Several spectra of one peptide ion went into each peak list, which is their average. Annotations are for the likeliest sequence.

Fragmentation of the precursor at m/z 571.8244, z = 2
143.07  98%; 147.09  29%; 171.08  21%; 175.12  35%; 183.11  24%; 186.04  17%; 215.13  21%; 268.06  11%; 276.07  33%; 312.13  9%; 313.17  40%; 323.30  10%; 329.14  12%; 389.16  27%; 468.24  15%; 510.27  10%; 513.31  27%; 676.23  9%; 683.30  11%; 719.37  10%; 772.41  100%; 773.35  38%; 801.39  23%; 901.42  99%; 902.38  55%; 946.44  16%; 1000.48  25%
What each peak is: 147.09 = y1; 276.07 = y2; 389.16 = y3; 772.41 = y7; 901.42 = y8; 1000.48 = y9; 143.07 = b2; 683.30 = b7; 773.35 = y7 iso1; 902.38 = y8 iso1
Match: AAVEALQAIEK
Assignment confidence: secure
Modified residues: none; Molecular formula: C50H87N13O17; Calculated monoisotopic mass: 1141.6343 Da; Bond coverage: 7 of 10; Order taken from the database: A5-Q7

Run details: Source organism: Zea mays. These are HCD spectra. Fragments were measured at unit resolution, so match them within 0.5 m/z.